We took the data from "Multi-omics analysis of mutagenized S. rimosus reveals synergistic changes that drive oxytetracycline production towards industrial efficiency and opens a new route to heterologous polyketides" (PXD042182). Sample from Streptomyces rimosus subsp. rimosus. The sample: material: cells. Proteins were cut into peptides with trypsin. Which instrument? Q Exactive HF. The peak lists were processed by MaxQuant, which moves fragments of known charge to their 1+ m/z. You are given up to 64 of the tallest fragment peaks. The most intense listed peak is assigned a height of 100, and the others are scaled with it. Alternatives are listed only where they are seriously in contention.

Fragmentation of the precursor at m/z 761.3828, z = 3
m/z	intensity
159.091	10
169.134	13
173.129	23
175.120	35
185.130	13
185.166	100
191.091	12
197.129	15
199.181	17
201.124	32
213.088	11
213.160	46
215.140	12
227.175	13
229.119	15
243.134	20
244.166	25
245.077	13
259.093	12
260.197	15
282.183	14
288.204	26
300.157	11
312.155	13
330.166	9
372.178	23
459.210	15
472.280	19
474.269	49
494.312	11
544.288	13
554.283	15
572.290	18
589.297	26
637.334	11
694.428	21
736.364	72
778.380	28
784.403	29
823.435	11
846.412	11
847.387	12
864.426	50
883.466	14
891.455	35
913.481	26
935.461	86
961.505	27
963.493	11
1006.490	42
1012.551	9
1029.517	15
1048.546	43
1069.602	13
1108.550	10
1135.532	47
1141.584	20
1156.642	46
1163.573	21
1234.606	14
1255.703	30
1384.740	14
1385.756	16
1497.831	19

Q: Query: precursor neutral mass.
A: Subtract 1.00728 from the m/z and multiply the result by 3: 2281.127 Da.

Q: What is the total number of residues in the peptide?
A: 20 amino acid residues.

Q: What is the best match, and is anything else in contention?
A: YPVFAEALDEVLAQFDGELR
Est. probability: 99%

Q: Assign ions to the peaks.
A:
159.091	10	n/a
169.134	13	n/a
173.129	23	n/a
175.120	35	y1
185.130	13	n/a
185.166	100	n/a
191.091	12	n/a
197.129	15	n/a
199.181	17	n/a
201.124	32	n/a
213.088	11	n/a
213.160	46	n/a
215.140	12	n/a
227.175	13	n/a
229.119	15	n/a
243.134	20	n/a
244.166	25	n/a
245.077	13	n/a
259.093	12	n/a
260.197	15	n/a
282.183	14	n/a
288.204	26	y2
300.157	11	internal-ALD
312.155	13	n/a
330.166	9	n/a
372.178	23	n/a
459.210	15	n/a
472.280	19	n/a
474.269	49	y4
494.312	11	n/a
544.288	13	n/a
554.283	15	n/a
572.290	18	n/a
589.297	26	y5
637.334	11	n/a
694.428	21	n/a
736.364	72	y6
778.380	28	b7
784.403	29	n/a
823.435	11	n/a
846.412	11	y7-H2O
847.387	12	n/a
864.426	50	y7
883.466	14	n/a
891.455	35	n/a
913.481	26	n/a
935.461	86	y8
961.505	27	n/a
963.493	11	n/a
1006.490	42	b9
1012.551	9	n/a
1029.517	15	n/a
1048.546	43	y9
1069.602	13	n/a
1108.550	10	n/a
1135.532	47	b10
1141.584	20	n/a
1156.642	46	n/a
1163.573	21	n/a
1234.606	14	b11
1255.703	30	n/a
1384.740	14	n/a
1385.756	16	n/a
1497.831	19	n/a

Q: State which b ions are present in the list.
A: b7, b9, b10 and b11.